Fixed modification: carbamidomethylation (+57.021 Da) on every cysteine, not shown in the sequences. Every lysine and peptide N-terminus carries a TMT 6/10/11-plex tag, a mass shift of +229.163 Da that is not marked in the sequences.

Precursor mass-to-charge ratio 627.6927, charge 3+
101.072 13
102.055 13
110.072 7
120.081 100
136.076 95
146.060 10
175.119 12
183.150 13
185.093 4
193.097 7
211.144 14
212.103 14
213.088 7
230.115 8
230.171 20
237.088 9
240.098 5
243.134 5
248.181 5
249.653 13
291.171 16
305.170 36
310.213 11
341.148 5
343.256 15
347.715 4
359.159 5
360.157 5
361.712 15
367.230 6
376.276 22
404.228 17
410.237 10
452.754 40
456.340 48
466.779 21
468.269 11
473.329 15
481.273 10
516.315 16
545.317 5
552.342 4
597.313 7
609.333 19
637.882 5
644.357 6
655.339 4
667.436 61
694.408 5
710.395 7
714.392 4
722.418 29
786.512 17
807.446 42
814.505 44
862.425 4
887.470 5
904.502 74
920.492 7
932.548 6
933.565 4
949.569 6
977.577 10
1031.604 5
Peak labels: y1 +R (175.119) | y4 +GHV (468.269) | y5 +E (597.313) | y6 +L (710.395) | y7 +P (807.446) | y7^2 (404.228) | y8 +P (904.502) | y8^2 (452.754) | b1 +I (343.256) | b2 +I (456.340) | b4 +PN (667.436) | b5 +F (814.505) | b6 +Y (977.577) | y8-17 (887.470) | a5 (786.512) | a6 (949.569) | internal IP-28 (183.150) | internal IP (211.144) | internal PN (212.103) | internal LE (243.134) | Imm-E (102.055) | Imm-H (110.072) | Imm-F (120.081) | Imm-Y (136.076) | tag ion (230.171)
Best candidate: IIPNFYPPLEGHVR (confidence 99%)
Formula: C87[13C]4H138N21[15N]O21
Mass error: +2.7 ppm
Matched intensity: 64%
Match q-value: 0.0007
Observed mass: 1880.056 Da
Order taken from the database: P3-N4, G11-V13

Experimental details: Biological source: Rattus norvegicus. Experimental condition: material: adenohypophysis; multiplexed conditions: negative control and GnRH (gonadorelin) treated. Proteins were digested with trypsin. Fragmentation was carried out by HCD, with Q Exactive HF as the instrument.